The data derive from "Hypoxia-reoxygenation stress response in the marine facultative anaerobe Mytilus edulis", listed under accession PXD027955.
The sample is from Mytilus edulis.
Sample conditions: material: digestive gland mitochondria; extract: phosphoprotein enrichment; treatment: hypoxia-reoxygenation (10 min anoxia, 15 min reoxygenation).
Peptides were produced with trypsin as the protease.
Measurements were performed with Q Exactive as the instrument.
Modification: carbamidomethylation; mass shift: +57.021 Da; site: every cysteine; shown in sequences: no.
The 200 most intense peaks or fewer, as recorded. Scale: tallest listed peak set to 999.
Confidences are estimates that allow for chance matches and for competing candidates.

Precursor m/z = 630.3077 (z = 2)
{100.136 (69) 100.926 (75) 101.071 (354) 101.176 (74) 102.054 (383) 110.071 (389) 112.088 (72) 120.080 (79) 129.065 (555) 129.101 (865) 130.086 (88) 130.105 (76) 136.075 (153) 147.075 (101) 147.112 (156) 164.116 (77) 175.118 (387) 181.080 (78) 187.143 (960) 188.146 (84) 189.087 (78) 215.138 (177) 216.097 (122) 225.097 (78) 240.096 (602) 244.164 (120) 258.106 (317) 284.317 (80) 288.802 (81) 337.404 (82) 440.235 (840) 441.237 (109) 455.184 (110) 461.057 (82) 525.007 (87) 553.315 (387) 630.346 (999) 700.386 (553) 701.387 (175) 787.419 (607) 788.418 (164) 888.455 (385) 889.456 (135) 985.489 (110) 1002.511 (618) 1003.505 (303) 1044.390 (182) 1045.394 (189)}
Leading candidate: EQNTSFIGHAR
Confidence in the match: firm
PTMs: none
Molecular formula: C53H82N18O18
Explained intensity: 57%
Bonds covered: 7 of 10
Neutral mass: 1258.601 Da
Peaks accounted for:
- 101.071: immonium Q
- 102.054: a1
- 110.071: immonium H
- 112.088: immonium R-NH3
- 120.080: immonium F
- 175.118: y1
- 189.087: int(TS)
- 216.097: int(NT)
- 240.096: b2-H2O
- 258.106: b2
- 440.235: y4
- 441.237: y4 M+1
- 455.184: b4-H2O
- 553.315: y5
- 700.386: y6
- 701.387: y6 M+1
- 787.419: y7
- 788.418: y7 M+1
- 888.455: y8
- 889.456: y8 M+1
- 985.489: y9-NH3
- 1002.511: y9
- 1003.505: y9 M+1